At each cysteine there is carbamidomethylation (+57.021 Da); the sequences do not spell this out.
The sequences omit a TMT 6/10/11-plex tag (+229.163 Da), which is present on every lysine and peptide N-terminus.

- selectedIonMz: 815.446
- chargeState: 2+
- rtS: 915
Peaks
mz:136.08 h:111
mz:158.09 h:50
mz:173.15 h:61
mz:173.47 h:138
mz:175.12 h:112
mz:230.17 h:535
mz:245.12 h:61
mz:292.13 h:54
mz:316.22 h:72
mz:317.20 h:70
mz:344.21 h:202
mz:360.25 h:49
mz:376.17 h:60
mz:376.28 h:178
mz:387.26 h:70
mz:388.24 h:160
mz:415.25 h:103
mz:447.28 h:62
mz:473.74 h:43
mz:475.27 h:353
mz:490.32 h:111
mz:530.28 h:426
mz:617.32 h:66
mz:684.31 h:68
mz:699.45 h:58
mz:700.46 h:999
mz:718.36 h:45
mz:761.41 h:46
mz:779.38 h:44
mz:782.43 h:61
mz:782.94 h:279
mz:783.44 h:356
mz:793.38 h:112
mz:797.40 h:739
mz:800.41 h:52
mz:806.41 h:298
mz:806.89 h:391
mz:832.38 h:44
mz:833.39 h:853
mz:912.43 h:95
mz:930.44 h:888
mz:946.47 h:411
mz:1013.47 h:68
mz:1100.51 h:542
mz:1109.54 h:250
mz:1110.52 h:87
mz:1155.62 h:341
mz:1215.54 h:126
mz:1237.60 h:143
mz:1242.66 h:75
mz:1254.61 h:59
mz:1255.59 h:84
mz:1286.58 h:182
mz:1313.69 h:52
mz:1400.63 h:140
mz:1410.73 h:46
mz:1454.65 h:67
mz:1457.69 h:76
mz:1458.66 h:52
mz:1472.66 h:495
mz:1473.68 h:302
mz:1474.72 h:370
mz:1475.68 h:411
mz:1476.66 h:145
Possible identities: {"SASPGGEDPLNK": "confident, 99%"}
Molecular formula: C64[13C]8H118N16[15N]2O24
Bonds covered: 6 of 11
Protein: TRAF3-interacting protein 1 (CHLRE_11g467739v5, A8JBY2)
Location: 241-252
Organism: Chlamydomonas reinhardtii
Order not fixed by the main ion series: P4-D8, P9-L10
Fragment matches:
700.46: y4
930.44: b8
797.40: b7-H2O
230.17: cleaved tag
475.27: b3
1155.62: y9
376.28: y1
388.24: b2
1237.60: b11-NH3
490.32: y2
912.43: b8-H2O
1242.66: y10
317.20: b1
447.28: a3
1254.61: b11
1313.69: y11
360.25: a2
Probably mixed in: NADSTDLYQMSR, 2+, precursor 815.39. Ions: y1 175.12, b2 415.25, b3 530.28, y5 684.31, b5 718.36, b6 833.39, b7 946.47, y9 1100.51, b8 1109.54, y10 1215.54, y11 1286.58

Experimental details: The biological material was derived from Chlamydomonas reinhardtii. Cells grown in TAP or nitrogen-free TAP under continuous light at 25 °C; extracellular vesicles isolated from culture medium and proteins analysed by LC-MS/MS on an Orbitrap Fusion. Sample details: material: extracellular vesicles from culture medium. Digestion was done with trypsin. MS2 spectra: HCD, acquired on Orbitrap Fusion.